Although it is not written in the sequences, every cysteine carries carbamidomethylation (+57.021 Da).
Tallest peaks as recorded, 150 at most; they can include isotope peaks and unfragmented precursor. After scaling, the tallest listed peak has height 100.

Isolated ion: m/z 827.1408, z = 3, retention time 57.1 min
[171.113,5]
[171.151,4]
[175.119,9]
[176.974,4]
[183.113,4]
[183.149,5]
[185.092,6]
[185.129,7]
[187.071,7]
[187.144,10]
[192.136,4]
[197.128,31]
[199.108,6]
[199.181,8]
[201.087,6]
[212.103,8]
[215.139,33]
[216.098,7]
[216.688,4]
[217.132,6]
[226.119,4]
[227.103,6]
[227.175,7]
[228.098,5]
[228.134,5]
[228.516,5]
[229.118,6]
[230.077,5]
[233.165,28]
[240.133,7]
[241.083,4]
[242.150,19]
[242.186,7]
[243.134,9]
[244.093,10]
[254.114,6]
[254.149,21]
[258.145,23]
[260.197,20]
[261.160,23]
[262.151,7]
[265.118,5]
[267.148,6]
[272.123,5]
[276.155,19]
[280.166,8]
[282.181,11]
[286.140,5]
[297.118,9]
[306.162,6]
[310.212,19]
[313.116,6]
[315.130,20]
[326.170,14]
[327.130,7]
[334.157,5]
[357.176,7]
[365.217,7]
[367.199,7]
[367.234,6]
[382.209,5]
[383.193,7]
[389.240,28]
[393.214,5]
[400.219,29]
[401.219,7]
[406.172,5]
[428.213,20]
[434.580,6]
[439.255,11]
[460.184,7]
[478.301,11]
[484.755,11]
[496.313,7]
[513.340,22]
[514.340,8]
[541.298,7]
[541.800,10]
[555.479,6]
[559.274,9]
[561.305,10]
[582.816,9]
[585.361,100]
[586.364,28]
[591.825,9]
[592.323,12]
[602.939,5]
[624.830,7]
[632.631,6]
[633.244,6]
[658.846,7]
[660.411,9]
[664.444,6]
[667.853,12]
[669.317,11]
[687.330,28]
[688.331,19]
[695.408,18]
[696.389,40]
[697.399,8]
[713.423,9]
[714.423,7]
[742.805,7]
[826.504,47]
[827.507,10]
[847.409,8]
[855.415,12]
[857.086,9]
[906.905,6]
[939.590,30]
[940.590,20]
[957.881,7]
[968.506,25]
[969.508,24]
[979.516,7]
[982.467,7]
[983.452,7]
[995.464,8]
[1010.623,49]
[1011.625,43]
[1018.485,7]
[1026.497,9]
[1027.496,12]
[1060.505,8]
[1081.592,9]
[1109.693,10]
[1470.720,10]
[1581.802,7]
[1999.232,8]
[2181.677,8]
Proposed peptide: ITENTQPAILTTSVALLQPVLEK 99%
PTMs: none
Formula: C111H191N27O36
Explained intensity: 50%
Organism: Acetivibrio thermocellus
Observed mass: 2478.401 Da
Residues the ladder does not order: I1-T2, E3-T5, P7-A8, T11-S13, P19-V20, E22-K23
Fragment assignments:
y5	585.361
y9	1010.623
y9 13C	1011.625
y6-NH3	696.389
b2	215.139
b2-H2O	197.128
y8	939.590
b6	687.330
y3	389.240
y5 13C	586.364
b9	968.506
b9 13C	969.508
y2-H2O	258.145
y8 13C	940.590
internal-PVL	310.212
internal-LQ	242.150
y2	276.155
b6 13C	688.331
y6-H2O	695.408
b3-H2O	326.170
b8	855.415
internal-PAI	282.181
b6-H2O	669.317
internal-PVLE	439.255
a2	187.144
y10	1109.693
internal-EN	244.093
b5	559.274
y6	713.423
b10	1081.592
internal-LE	243.134
y6-NH3 13C	697.399
internal-IL-CO	199.181
internal-NT	216.098
internal-PAILT	496.313
internal-AI	185.129
internal-IL	227.175
y6 13C	714.423
internal-VA	171.113
internal-QP	226.119

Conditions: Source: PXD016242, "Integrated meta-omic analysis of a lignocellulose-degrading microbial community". Experimental condition: organism: SEM1b microbial consortium (Ruminiclostridium thermocellum, Coprothermobacter proteolyticus, Methanothermobacter thermautotrophicus and others); material: cells from culture; medium: spruce cellulose medium; time: 13 h. The peptides result from digestion with trypsin. The instrument in this experiment was Q Exactive; ions were fragmented by HCD.